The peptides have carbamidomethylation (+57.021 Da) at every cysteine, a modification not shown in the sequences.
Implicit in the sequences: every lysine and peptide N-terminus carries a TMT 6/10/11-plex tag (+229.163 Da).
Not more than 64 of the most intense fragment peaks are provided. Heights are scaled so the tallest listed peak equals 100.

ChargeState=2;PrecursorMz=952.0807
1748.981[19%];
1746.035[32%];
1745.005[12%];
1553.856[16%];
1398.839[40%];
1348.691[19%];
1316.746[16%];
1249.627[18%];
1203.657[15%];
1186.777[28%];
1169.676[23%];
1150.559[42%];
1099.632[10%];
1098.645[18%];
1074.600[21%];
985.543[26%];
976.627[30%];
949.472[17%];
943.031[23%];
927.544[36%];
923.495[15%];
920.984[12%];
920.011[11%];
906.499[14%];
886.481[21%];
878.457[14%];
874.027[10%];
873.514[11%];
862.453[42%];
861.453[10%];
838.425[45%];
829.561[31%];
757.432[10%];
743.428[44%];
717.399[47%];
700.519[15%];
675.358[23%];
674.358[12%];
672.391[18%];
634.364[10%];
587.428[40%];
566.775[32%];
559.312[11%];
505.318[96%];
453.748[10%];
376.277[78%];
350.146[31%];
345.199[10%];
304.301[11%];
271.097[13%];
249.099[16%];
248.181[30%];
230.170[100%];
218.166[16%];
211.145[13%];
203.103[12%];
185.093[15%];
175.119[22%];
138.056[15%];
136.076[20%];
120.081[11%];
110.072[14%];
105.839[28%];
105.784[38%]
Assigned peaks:
- y1, 376.277
- y2, 505.318
- y4, 717.399
- y6, 927.544
- y7, 1074.600
- y8, 1203.657
- y9, 1316.746
- b1, 587.428
- b2, 700.519
- b3, 829.561
- b4, 976.627
- b6, 1186.777
- b8, 1398.839
- imm F, 120.081
- whole tag, 230.170
Best match: KIEFPLPDEK
Chance of being right: 99%
PTMs: only the fixed ones | Monoisotopic mass: 1902.1435 Da | Error: +1.8 ppm | Intensity explained: 39% | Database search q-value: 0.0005 | Protein match: 26S proteasome regulatory subunit 4 (Psmc1, P62193) | Location: 350-359 | Taxon: Rattus norvegicus | Order not shown by the fragments: P5-L6, P7-D8

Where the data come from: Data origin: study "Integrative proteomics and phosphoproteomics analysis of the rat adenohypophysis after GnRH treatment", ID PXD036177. Biological source: Rattus norvegicus. Cleavage enzyme: trypsin. Fragment spectra were generated by HCD and measured on Q Exactive HF.